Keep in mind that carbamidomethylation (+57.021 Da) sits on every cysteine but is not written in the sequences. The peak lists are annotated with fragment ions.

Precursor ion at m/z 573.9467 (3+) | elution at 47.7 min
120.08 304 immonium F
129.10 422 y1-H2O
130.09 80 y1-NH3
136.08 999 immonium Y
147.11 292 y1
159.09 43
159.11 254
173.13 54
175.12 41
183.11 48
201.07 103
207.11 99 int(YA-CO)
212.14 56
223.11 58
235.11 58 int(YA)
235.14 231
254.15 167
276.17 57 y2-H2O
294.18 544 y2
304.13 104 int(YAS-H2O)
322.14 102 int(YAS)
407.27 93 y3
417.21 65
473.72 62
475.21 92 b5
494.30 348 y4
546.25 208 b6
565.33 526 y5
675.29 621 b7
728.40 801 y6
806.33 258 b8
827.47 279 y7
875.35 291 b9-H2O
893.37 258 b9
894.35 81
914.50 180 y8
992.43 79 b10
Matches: {"KGDSSAEMSVYASLFK": "almost certain"}
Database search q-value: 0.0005; Organism: Homo sapiens; Order not fixed by the main ion series: K1-S5

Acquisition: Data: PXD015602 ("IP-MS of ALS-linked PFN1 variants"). Source species: Homo sapiens. The peptides come from proteins digested with trypsin. Recorded with HCD fragmentation (instrument: Q Exactive).